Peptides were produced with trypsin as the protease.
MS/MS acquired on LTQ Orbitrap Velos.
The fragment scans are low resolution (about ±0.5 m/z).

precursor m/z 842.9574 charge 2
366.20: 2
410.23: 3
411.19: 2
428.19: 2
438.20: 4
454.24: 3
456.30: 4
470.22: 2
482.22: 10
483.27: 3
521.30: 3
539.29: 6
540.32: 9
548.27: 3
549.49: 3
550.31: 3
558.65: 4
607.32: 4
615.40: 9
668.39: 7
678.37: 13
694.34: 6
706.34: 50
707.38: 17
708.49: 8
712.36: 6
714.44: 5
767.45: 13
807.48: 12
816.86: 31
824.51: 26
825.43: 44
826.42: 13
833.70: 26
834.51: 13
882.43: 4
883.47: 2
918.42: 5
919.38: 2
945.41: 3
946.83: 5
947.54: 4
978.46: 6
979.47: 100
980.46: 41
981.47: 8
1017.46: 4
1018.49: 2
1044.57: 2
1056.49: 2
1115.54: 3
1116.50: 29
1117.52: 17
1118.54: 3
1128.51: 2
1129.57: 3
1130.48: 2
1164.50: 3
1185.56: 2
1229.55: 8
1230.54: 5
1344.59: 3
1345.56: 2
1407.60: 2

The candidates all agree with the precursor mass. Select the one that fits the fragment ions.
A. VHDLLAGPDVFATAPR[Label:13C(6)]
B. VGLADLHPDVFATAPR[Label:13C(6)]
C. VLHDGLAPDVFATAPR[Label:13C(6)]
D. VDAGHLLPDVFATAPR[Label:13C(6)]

Option B. Matched b and y ions per candidate: 10 for A, 17 for B, 10 for C and 10 for D.

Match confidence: 99%
Fragment ions:
m/z 979.47: y9
m/z 706.34: b7
m/z 980.46: y9 13C
m/z 1116.50: y10
m/z 833.70: parent-H2O++
m/z 707.38: b7 13C
m/z 1117.52: y10 13C
m/z 767.45: y7
m/z 678.37: a7
m/z 615.40: y11++
m/z 1229.55: y11
m/z 668.39: y6
m/z 1230.54: y11 13C
m/z 918.42: b9
m/z 456.30: b5
m/z 1017.46: b10
m/z 882.43: y8
m/z 438.20: b5-H2O
m/z 521.30: y5
m/z 1344.59: y12
m/z 1164.50: b11
m/z 919.38: b9 13C
m/z 1018.49: b10 13C
m/z 883.47: y8 13C
m/z 428.19: a5
m/z 1407.60: b14
m/z 1345.56: y12 13C